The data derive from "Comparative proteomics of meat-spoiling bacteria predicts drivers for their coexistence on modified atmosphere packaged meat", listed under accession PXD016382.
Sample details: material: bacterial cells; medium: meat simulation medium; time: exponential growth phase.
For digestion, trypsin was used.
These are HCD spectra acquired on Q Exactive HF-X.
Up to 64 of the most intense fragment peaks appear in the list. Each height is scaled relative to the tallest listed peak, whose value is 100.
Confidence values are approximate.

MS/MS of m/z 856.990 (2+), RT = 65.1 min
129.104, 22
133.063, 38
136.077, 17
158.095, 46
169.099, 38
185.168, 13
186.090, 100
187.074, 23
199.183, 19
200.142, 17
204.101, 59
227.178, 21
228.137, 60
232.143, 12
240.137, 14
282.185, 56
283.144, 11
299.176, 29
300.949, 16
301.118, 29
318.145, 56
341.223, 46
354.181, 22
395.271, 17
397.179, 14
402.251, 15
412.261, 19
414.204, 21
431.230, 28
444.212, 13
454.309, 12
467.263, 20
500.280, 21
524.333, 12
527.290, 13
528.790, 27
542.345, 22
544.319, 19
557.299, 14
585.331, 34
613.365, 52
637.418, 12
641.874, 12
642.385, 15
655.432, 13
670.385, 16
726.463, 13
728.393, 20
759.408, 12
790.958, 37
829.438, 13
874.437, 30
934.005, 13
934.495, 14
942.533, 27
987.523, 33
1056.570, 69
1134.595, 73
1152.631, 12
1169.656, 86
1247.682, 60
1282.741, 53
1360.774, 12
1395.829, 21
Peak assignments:
y1	133.063
y2-NH3	187.074
internal-LI-CO	199.183
internal-LN-CO	200.142
y2	204.101
internal-LI	227.178
internal-LN	228.137
b2-H2O	240.137
internal-LNA	299.176
y3-NH3	301.118
y3	318.145
internal-LNI	341.223
internal-LLNA	412.261
y4-NH3	414.204
y4	431.230
internal-DTLN	444.212
internal-LNIL	454.309
b4	500.280
y5-NH3	527.290
b9++	528.790
y5	544.319
b10++	585.331
b5	613.365
b11++	641.874
b6	728.393
b14++	790.958
b7	829.438
b8	942.533
b9	1056.570
b10-NH3	1152.631
b10	1169.656
b11	1282.741
b12	1395.829
Best match: KEELIDTLNILLNAN (99%)
Mods: none | Matched intensity: 57% | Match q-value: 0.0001 | Protein: Proline--tRNA ligase (proS, A0AAW9JR97)
Likely interfering peptide: NAPAIIFIDEIDAVGR/2 at m/z 857.47, with b2 186.090, y2 232.143, b3 283.144, b4 354.181, y4 402.251, y7 759.408, y8 874.437, y9 987.523, y10 1134.595, y11 1247.682, y12 1360.774